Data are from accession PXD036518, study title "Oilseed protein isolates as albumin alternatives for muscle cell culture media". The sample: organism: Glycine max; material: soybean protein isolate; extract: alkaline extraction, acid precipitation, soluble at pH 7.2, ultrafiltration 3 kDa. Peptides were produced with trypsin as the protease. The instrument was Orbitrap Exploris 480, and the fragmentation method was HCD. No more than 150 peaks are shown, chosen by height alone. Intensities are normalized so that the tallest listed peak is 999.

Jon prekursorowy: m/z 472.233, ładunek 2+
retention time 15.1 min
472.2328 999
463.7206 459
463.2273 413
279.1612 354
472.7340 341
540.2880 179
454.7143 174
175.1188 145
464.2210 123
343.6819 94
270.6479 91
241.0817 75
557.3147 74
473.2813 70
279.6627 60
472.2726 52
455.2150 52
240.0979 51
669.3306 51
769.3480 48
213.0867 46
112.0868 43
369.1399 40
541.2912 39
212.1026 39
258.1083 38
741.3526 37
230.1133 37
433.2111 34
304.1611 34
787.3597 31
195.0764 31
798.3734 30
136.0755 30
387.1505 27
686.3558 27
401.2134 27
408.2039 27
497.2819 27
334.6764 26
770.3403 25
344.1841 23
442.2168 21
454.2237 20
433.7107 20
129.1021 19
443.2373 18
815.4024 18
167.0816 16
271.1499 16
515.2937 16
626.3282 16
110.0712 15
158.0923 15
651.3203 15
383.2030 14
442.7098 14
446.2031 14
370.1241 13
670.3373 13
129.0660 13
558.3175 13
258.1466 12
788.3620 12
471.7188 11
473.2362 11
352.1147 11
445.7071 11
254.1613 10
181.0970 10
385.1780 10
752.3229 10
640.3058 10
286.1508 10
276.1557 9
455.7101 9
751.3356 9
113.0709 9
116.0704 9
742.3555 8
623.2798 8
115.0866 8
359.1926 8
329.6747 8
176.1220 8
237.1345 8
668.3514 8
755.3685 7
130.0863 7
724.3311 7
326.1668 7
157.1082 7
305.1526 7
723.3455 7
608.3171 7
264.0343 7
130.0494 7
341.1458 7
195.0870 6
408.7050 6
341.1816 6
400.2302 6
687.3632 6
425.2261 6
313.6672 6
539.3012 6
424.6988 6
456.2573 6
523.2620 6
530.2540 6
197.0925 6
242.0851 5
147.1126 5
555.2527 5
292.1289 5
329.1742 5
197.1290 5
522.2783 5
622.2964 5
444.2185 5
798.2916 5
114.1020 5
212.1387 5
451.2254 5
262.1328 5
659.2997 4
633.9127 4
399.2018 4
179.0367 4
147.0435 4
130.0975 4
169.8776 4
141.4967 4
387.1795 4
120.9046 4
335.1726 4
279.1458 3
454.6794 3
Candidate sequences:
- QEEPRER [confident, 98%]
Molecular formula: C37H62N14O15; Monoisotopic mass: 942.4519 Da; Matched intensity: 78%; Observed mass: 942.451 Da; Residues whose order the peaks leave open: P4-R5
Annotated peaks:
112.0868	Imm-R-NH3
157.1082	y1-H2O
158.0923	y1-NH3
175.1188	y1
176.1220	y1 M+1
230.1133	a2
240.0979	b2-H2O
241.0817	b2-NH3
242.0851	b2-NH3 M+1
254.1613	internal-PR
258.1083	b2
270.6479	y4-NH3²⁺
271.1499	y4-NH3²⁺ M+1
279.1612	y4²⁺
279.6627	y4²⁺ M+1
286.1508	y2-H2O
304.1611	y2
334.6764	y5-H2O²⁺
335.1726	y5-NH3²⁺
343.6819	y5²⁺
344.1841	y5²⁺ M+1
369.1399	b3-H2O
370.1241	b3-NH3
383.2030	internal-EPR
385.1780	b6²⁺
387.1505	b3
399.2018	y6-H2O²⁺
408.2039	y6²⁺
408.7050	y6²⁺ M+1
443.2373	y3-NH3
463.2273	precursor-H2O²⁺
463.7206	precursor-NH3²⁺
464.2210	precursor-NH3²⁺ M+1
472.2328	precursor²⁺
472.7340	precursor²⁺ M+1
473.2362	precursor²⁺ M+2
539.3012	y4-H2O
540.2880	y4-NH3
541.2912	y4-NH3 M+1
557.3147	y4
558.3175	y4 M+1
622.2964	b5-H2O
623.2798	b5-NH3
640.3058	b5
668.3514	y5-H2O
669.3306	y5-NH3
670.3373	y5-NH3 M+1
686.3558	y5
687.3632	y5 M+1
741.3526	a6
742.3555	a6 M+1
751.3356	b6-H2O
752.3229	b6-NH3
769.3480	b6
798.3734	y6-NH3
815.4024	y6